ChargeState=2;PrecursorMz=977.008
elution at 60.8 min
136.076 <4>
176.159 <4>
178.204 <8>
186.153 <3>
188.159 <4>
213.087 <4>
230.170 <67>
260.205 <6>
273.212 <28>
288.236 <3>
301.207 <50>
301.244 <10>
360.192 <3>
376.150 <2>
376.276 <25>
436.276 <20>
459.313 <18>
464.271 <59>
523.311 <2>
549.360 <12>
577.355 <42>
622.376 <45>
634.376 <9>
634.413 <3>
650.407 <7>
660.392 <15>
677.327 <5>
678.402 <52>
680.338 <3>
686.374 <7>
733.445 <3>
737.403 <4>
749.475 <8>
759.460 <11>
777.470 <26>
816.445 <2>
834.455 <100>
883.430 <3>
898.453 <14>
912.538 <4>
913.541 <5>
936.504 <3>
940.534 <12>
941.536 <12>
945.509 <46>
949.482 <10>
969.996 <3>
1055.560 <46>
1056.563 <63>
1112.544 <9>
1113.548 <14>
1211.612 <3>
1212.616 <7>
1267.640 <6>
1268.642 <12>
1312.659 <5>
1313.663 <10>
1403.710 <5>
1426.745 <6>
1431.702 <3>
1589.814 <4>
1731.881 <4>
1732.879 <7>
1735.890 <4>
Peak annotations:
376.276  y1+ +K[+229.1629]
523.311  y2+ +M[+15.9949]
686.374  y3+ +Y
898.453  y5+ +PD
301.207  b1+ +[+229.1629]-A
464.271  b2+ +Y
577.355  b3+ +L
678.402  b4+ +T
777.470  b5+ +V
940.534  b6+ +Y
1055.560  b7+ +D
1267.640  b9+ +PD
459.313  y2-CH4SO+
622.376  y3-CH4SO+
737.403  y4-CH4SO+
834.455  y5-CH4SO+
949.482  y6-CH4SO+
1112.544  y7-CH4SO+
1211.612  y8-CH4SO+
1312.659  y9-CH4SO+
660.392  b4-H2O+
759.460  b5-H2O+
273.212  a1+
436.276  a2+
549.360  a3+
650.407  a4+
749.475  a5+
912.538  a6+
213.087  int(DP)
376.150  int(YDP)
136.076  Imm-Y
230.170  whole tag
913.541  a6+ 13C
941.536  b6+ 13C
Rank 1: [+229.1629]-AYLTVYDPDYM[+15.9949]K[+229.1629], 99%
Matched intensity: 74%
Neutral mass: 1952.001 Da
Residues the ladder does not order: P8-D9

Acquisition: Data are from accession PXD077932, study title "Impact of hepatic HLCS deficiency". Derived from Mus musculus. Study of how liver-specific loss of the biotin ligase Hlcs, which removes all biotin-dependent carboxylation, changes the liver proteome. Livers of 24 h fasted Hlcs floxed mice injected with eGFP (control) or iCre virus were pooled in one TMT 10-plex set and fractionated into 24 fractions. Recorded for this sample: run type: fraction series; material: liver; genotype: Hlcs floxed; time: 24 h fasted; tmt mix: eGFP-injected control and iCre-injected Hlcs liver knockout; fraction: 7. Proteolytic enzyme: trypsin. Instrument: Orbitrap Fusion Lumos; fragmentation: HCD.